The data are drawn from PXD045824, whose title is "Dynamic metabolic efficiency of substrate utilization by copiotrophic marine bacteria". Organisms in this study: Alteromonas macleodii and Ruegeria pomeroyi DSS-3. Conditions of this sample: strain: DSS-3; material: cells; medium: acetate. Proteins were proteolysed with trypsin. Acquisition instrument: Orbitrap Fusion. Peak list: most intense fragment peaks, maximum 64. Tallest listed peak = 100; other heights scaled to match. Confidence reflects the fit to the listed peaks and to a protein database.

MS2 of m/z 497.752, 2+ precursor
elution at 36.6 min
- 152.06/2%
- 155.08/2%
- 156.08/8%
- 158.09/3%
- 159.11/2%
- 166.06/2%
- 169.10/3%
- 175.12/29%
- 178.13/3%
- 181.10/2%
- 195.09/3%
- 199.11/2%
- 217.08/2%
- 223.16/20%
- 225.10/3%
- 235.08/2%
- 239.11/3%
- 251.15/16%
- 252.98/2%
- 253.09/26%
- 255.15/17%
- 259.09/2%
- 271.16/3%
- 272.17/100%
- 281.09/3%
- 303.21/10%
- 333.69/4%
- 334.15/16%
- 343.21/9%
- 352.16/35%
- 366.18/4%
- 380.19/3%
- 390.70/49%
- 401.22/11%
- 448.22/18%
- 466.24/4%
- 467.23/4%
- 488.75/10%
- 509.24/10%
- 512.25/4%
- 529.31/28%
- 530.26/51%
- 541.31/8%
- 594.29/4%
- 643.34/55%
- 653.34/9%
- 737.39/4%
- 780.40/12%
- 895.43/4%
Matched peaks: {"y1": 175.12, "y2": 272.17, "y3": 401.22, "y4": 530.26, "y5": 643.34, "y6": 780.40, "y6^2": 390.70, "y7": 895.43, "y7^2": 448.22, "b3": 352.16, "b5": 594.29, "y1-NH3": 158.09, "y2-NH3": 255.15, "y4-H2O": 512.25, "b3-H2O": 334.15, "precursor-H2O^2": 488.75, "HI-CO internal": 223.16, "DH-CO internal": 225.10, "HI internal": 251.15, "DH internal": 253.09, "EE internal": 259.09, "DHI internal": 366.18, "HIEE internal": 509.24}
Likeliest peptide: VDHIEEPR - confident, 99%
Modifications: none
Formula: C42H67N13O15
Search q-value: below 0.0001
Protein: Elongation factor 4 (lepA, Q5LUS0)
Protein positions: 399-406